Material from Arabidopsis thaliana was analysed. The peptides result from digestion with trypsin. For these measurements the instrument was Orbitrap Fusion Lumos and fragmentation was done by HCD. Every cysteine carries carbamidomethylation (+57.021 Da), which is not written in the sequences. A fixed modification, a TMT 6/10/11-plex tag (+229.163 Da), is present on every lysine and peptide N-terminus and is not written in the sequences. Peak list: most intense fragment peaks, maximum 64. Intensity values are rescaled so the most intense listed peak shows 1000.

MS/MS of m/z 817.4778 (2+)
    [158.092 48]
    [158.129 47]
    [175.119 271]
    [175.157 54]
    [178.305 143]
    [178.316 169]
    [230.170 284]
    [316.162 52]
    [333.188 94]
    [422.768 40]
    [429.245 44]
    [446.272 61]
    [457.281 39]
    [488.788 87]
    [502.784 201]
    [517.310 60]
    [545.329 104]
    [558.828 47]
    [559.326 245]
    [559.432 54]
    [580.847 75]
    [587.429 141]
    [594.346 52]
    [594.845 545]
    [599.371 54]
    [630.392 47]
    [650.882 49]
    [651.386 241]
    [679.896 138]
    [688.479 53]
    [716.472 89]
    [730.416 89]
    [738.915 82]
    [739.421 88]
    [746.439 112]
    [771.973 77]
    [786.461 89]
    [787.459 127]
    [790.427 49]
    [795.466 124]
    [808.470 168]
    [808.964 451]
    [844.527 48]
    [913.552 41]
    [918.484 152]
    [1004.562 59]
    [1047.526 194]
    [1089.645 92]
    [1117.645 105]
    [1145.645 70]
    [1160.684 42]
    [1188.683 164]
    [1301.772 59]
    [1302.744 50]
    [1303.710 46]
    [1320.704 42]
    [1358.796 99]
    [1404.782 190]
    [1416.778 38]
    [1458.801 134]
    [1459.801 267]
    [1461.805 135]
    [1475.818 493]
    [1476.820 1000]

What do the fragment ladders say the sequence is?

Precursor at m/z 817.4778 and 2+, hence neutral mass 1632.941 Da.

y series, C-terminal end first, starting from the mass of water plus a proton (19.018):
y1 175.119: +156.101 = R
y3 333.188: +158.069 = perhaps A + S, or G + T (order unknown)
y4 446.272: +113.084 = L/I
y5 517.310: +71.038 = A
y6 630.392: +113.082 = L/I
y7 790.427: +160.035 = C(+57.02)
y8 918.484: +128.057 = Q
y9 1047.526: +129.042 = E
Between the last y ion and the whole peptide (MH+): 586.42 = K(+229.16) with the terminal +229.16

b fragments, read from the N-terminus, starting with one proton (1.007):
b1 587.429: +586.422 = K(+229.16) with the terminal +229.16
b2 716.472: +129.043 = E
b3 844.527: +128.055 = Q
b4 1004.562: +160.035 = C(+57.02)
b5 1117.645: +113.083 = L/I
b6 1188.683: +71.038 = A
b7 1301.772: +113.089 = L/I
b8 1358.796: +57.024 = G
From the last b ion to the whole peptide (MH+, less water): 257.14 = perhaps R + T (order unknown)

The complement of y 175.119 lies 101.04 from b 1358.796: T

We match the spectrum to KEQCLALGTR, calculated mass 1632.939 Da. Telling L from I takes more than these masses.

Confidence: confident, 99%
Annotated peaks:
y1 175.119
y3 333.188
y4 446.272
y5 517.310
y6 630.392
y7 790.427
y8 918.484
y9 1047.526
b1 587.429
b2 716.472
b3 844.527
b4 1004.562
b5 1117.645
b5^2 559.326
b6 1188.683
b6^2 594.845
b7 1301.772
b7^2 651.386
b8 1358.796
b8^2 679.896
b9^2 730.416
y1-NH3 158.092
y3-NH3 316.162
y4-NH3 429.245
a1 559.432
a2 688.479
a5 1089.645
a6 1160.684
precursor-H2O^2 808.470
precursor-NH3^2 808.964
cleaved tag 230.170